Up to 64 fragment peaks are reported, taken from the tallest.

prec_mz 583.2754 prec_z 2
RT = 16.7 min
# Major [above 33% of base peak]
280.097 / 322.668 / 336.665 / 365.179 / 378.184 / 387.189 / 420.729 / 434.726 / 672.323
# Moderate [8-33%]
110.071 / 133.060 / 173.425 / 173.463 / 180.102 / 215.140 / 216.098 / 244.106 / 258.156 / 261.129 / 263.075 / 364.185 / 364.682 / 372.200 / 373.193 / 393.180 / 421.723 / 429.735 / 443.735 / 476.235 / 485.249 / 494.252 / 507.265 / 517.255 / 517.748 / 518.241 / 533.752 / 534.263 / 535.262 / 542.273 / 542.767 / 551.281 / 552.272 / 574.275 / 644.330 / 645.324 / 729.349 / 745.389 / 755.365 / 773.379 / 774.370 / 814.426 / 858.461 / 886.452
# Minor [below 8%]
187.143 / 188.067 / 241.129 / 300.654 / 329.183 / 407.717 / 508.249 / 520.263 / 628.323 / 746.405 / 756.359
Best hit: TRNYHTLM(+15.99)N
Confidence: high
Alternatives: none close
Molecular formula: C48H76N16O16S | Theoretical neutral mass: 1164.5346 Da | Precursor mass error: +1.4 ppm | Intensity explained: 56% | Cleavages seen: 7 of 8 | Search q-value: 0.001 | From protein: Major outer membrane protein (HMPREF0397_1003, D5RCR8) | Protein positions: 112-120 | Species: Fusobacterium nucleatum | Measured neutral mass: 1164.536 Da | Residues the ladder does not order: T1-R2
Labelled peaks:
m/z 110.071: Imm-H
m/z 133.060: y1
m/z 187.143: internal-TL-CO
m/z 215.140: internal-TL
m/z 216.098: y2-CH4SO
m/z 241.129: b2-NH3
m/z 258.156: b2
m/z 261.129: internal-LM(+15.99)
m/z 263.075: y2-NH3
m/z 280.097: y2
m/z 329.183: y3-CH4SO
m/z 336.665: b5²⁺
m/z 372.200: b3
m/z 378.184: b6-H2O²⁺
m/z 387.189: b6²⁺
m/z 393.180: y3
m/z 434.726: b7-H2O²⁺
m/z 443.735: b7²⁺
m/z 507.265: a4
m/z 508.249: b8-H2O²⁺
m/z 517.255: b8²⁺
m/z 518.241: b4-NH3
m/z 535.262: b4
m/z 574.275: prec-H2O²⁺
m/z 644.330: a5
m/z 672.323: b5
m/z 755.365: b6-H2O
m/z 773.379: b6
m/z 858.461: a7
m/z 886.452: b7

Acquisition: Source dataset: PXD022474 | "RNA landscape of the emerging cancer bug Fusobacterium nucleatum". The sample material stems from Fusobacterium nucleatum subsp. nucleatum ATCC 23726. Experimental condition: strain: ATCC 23726. Digest: trypsin. The fragmentation method was HCD, and the measurements were made on Orbitrap Fusion.